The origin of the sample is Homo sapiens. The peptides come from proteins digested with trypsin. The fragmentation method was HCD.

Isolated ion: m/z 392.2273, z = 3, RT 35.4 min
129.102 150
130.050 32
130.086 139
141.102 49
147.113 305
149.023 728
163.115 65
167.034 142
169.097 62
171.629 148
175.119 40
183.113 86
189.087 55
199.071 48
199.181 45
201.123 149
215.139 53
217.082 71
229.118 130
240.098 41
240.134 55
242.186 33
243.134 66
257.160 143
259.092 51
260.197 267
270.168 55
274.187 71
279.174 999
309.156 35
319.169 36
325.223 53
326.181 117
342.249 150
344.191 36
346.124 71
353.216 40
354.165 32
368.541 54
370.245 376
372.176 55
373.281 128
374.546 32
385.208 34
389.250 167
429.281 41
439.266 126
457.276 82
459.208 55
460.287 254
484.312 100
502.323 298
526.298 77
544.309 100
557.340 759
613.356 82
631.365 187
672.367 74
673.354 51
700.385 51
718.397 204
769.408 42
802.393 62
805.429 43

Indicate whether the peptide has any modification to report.
Nope.

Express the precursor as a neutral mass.
Take the m/z, subtract 1.00728, multiply what remains by 3, and you get 1173.660 Da.

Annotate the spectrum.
[(129.10, "y1-H2O"), (130.09, "y1-NH3"), (147.11, "y1"), (169.10, "b2-NH3"), (240.13, "b3-NH3"), (242.19, "y2-H2O"), (257.16, "b3"), (260.20, "y2"), (342.25, "a4"), (346.12, "internal SEE"), (353.22, "b4-NH3"), (354.17, "internal EEI-H2O"), (370.25, "b4"), (372.18, "internal EEI"), (373.28, "y3"), (429.28, "a5"), (439.27, "b5-H2O"), (457.28, "b5"), (459.21, "internal SEEI"), (484.31, "y4-H2O"), (502.32, "y4"), (526.30, "b6-H2O"), (544.31, "b6"), (613.36, "y5-H2O"), (631.37, "y5"), (673.35, "b7"), (700.39, "y6-H2O"), (718.40, "y6"), (802.39, "b8"), (805.43, "y7")]

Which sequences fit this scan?
KGAISSEEIIK, 99%

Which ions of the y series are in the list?
y1, y2, y3, y4, y5, y6 and y7.